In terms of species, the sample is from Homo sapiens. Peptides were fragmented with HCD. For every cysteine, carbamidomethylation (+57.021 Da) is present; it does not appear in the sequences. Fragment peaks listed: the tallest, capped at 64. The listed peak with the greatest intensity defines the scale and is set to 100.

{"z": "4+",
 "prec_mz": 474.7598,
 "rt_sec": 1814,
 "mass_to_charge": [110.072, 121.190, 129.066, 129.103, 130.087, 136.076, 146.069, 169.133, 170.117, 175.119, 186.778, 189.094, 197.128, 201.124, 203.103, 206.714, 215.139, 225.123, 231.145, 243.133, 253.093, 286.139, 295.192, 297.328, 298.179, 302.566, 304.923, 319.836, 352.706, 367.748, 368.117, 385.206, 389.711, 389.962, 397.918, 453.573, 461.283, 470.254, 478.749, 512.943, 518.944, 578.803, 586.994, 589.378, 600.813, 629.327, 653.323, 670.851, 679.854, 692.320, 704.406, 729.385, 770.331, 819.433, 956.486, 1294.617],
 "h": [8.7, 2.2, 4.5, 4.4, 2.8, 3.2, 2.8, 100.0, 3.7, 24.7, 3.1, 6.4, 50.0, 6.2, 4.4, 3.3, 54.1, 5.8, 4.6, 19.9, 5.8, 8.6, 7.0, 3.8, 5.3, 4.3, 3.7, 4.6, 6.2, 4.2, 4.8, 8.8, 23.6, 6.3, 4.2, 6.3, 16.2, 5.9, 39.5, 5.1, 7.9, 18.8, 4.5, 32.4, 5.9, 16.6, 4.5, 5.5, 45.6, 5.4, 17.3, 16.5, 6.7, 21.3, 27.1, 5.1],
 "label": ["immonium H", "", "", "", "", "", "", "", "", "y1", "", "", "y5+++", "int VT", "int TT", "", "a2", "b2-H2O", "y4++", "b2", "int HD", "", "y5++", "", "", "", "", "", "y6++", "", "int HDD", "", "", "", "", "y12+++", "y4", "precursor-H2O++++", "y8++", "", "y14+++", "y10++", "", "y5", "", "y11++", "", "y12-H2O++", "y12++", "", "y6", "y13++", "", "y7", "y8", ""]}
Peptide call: EIVPVTTTVHDDKGTKR (99%)
Monoisotopic mass: 1895.0112 Da
Source protein: 3-ketoacyl-CoA thiolase, peroxisomal (ACAA1, P09110)
Location: 222-238